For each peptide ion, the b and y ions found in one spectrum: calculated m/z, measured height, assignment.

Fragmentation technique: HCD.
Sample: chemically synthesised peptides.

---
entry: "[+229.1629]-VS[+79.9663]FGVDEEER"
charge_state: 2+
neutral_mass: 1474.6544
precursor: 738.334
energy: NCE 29
MZ: [175.119, 304.162, 329.239, 433.204, 496.237, 562.247, 677.274, 833.364, 914.422, 980.432, 1043.465, 1147.430, 1172.507]
I: [68, 100, 49, 23, 16, 84, 10, 21, 17, 37, 7, 6, 13]
label: ["y1", "y2", "b1", "y3", "b2", "y4", "y5", "y7", "b6", "y8", "b7", "y9", "b8"]

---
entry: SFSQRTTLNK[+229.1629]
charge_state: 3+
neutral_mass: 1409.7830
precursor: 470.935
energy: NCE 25
MZ: [235.108, 302.205, 376.276, 481.303, 490.319, 545.333, 588.849, 603.403, 662.383, 808.395]
I: [10, 1, 6, 3, 16, 7, 100, 4, 3, 4]
label: ["b2", "y3^2", "y1", "y6^2", "y2", "y7^2", "y8^2", "y3", "y9^2", "b7"]

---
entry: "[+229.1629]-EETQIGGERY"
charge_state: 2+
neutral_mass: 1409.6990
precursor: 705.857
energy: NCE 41
MZ: [182.081, 338.182, 359.213, 467.225, 488.255, 524.246, 581.268, 589.303, 615.320, 694.352, 717.362, 822.410, 830.446, 887.467, 923.458, 944.489, 1052.501, 1073.531]
I: [8, 25, 37, 3, 51, 4, 19, 47, 9, 13, 100, 9, 20, 20, 26, 12, 20, 18]
label: ["y1", "y2", "b1", "y3", "b2", "y4", "y5", "b3", "b9^2", "y6", "b4", "y7", "b5", "b6", "y8", "b7", "y9", "b8"]

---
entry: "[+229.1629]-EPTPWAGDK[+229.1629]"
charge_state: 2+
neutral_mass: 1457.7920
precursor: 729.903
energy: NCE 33
MZ: [359.213, 376.276, 403.224, 451.750, 456.266, 491.303, 502.274, 548.324, 550.801, 557.313, 619.361, 805.441, 840.445, 902.493, 911.482, 1003.541, 1083.531, 1100.594]
I: [100, 56, 1, 20, 6, 3, 2, 14, 3, 14, 11, 3, 2, 16, 2, 1, 5, 15]
label: ["b1", "y1", "y5^2", "y6^2", "b2", "y2", "y7^2", "y3", "y8^2", "b3", "y4", "y5", "b5", "y6", "b6", "y7", "b8", "y8"]

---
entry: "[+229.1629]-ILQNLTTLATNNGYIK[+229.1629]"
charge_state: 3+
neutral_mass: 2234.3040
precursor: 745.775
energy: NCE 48
MZ: [343.254, 376.276, 456.338, 489.360, 584.397, 652.423, 698.440, 709.445, 811.524, 823.488, 912.572, 1013.619]
I: [51, 66, 56, 41, 64, 8, 100, 10, 21, 4, 10, 4]
label: ["b1", "y1", "b2", "y2", "b3", "y3", "b4", "y4", "b5", "y5", "b6", "b7"]